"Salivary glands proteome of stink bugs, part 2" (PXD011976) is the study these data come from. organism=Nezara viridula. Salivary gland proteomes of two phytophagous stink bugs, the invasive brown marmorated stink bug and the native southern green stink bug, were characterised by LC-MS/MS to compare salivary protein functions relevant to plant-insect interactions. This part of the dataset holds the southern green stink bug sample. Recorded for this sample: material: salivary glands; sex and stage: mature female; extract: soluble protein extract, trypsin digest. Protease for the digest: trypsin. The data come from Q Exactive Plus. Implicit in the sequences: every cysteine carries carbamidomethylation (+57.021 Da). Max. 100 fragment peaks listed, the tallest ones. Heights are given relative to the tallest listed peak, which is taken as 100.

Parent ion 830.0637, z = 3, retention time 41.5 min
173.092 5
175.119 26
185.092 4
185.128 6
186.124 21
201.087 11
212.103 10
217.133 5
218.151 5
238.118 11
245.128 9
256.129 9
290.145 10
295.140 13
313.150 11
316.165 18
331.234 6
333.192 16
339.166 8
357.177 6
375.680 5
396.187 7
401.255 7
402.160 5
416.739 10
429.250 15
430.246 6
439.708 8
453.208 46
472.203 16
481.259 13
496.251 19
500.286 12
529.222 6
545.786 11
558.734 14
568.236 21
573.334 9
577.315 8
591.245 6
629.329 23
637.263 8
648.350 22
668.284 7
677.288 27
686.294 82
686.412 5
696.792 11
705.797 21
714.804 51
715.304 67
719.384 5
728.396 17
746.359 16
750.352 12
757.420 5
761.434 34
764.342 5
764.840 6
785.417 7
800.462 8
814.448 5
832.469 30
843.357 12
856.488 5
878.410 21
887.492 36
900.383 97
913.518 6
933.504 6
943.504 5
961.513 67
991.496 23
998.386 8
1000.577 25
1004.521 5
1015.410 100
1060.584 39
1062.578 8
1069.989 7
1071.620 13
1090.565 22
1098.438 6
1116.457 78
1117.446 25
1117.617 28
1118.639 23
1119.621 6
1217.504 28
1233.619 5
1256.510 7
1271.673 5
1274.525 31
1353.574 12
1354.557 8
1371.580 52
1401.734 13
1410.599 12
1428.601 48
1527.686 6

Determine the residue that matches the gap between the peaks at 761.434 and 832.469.
They sit 71.035 apart, and that matches alanine (A) (residue mass 71.037).

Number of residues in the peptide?
It contains 23 residues.

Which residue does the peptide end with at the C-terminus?
Arginine, written R.

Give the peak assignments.
y8 1015.41, y7 900.38, y12 2+ 686.29, y9 1116.46, b9 961.51, y5 715.30, y12 1371.58, y13 2+ 714.80, y13 1428.60, y3 453.21, b10 1060.58, b7 761.43, y11 1274.53, b8 832.47, y10 1217.50, y12-H2O 2+ 677.29, y1 175.12, int. PFALAE 629.33, b6 648.35, int. GK 186.12, y13-H2O 2+ 705.80, y4 568.24, b3-NH3 316.17, int. PGTTN(+0.98) 472.20, b3 333.19, int. PFAL 429.25, y9 2+ 558.73, b9 2+ 481.26, y12-H2O 1353.57, int. PFALA 500.29, y13-H2O 1410.60, y6 843.36, int. GPGT 313.15, int. AE 201.09, int. PGT-H2O 238.12, y2 290.15, int. GPG 212.10, b8 2+ 416.74, int. PGT 256.13, int. PF 245.13, y8-NH3 998.39, b5 577.32, y12-NH3 1354.56, y20-NH3 2+ 1069.99, y11-H2O 1256.51, y9-H2O 1098.44, b4 430.25, int. AEVG 357.18, y14 2+ 13C 764.84, int. AL 185.13, int. PGTTN(+0.98)G 529.22, int. TN(+0.98)GQ 402.16, y14 2+ 764.34, int. PF-CO 217.13, int. AE-CO 173.09, b13 1271.67, b9-H2O 943.50

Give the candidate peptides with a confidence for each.
FGKPFALAEVGPGTTN(+0.98)GQFDYDR (confidence 99%)

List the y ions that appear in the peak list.
y1, y2, y3, y4, y5, y6, y7, y8, y9, y10, y11, y12, y13 and y14.

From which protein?
GH26 domain-containing protein (NEZAVI_LOCUS674, A0A9P0E386), residues 281 to 303 (other genes whose proteins hold it: 1).

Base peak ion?
m/z 1015.410, ion y8, the last 8 residues (NGQFDYDR), charge 1+.

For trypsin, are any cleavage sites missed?
No site was missed.